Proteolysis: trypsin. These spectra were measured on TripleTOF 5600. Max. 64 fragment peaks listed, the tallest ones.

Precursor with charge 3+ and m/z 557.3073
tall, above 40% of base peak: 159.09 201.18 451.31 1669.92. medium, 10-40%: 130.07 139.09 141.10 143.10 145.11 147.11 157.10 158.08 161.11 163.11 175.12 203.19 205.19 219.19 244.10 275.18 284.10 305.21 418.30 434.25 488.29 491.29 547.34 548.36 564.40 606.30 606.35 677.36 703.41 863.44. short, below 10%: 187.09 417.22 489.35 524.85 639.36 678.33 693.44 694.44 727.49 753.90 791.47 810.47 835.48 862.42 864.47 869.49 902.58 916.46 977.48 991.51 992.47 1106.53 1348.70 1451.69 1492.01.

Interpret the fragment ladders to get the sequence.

The precursor is at m/z 557.3073, its charge is 3+, and its neutral mass is 1668.900 Da.

y ions read from the C-terminal end; the starting point is water plus a proton (19.018):
y1 451.31: +432.29 = K(+304.21)
y2 564.40: +113.09 = L/I
y3 693.44: +129.04 = E
Final y -> MH+: 976.47 = a stretch that the mass alone does not identify

Series: b; read from: N-terminus; start: a proton (1.007):
b1 491.29: +490.28 = W with the terminal +304.21
b? 677.36: +186.07 = a mass that would fit W, or A + D, or E + G
b? 863.44: +186.08 = W
b? 977.48: +114.04 = N
b? 1106.53: +129.05 = E
Difference between MH+ less water and the last b ion: 545.37 = a mass that would fit K(+304.21) + L/I

Reading, N- to C-terminus: [iTRAQ8plex]-W(186.07 Da)WNELK[iTRAQ8plex] (unresolved stretches are given as masses). Leu and Ile weigh the same, so both are written L.

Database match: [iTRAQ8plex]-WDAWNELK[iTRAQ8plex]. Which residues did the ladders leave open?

DA accounts for the 186.07 gap (calc. 186.064).
The whole peptide comes to 1668.909 Da, against 1668.900 measured.

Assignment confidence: 0.99
Annotation: 451.31: y1+; 159.09: Imm-W; 1669.92: parent+; 677.36: b3+; 305.21: cleaved tag; 564.40: y2+; 863.44: b4+; 488.29: y5-H2O++; 491.29: b1+; 977.48: b5+; 693.44: y3+; 1106.53: b6+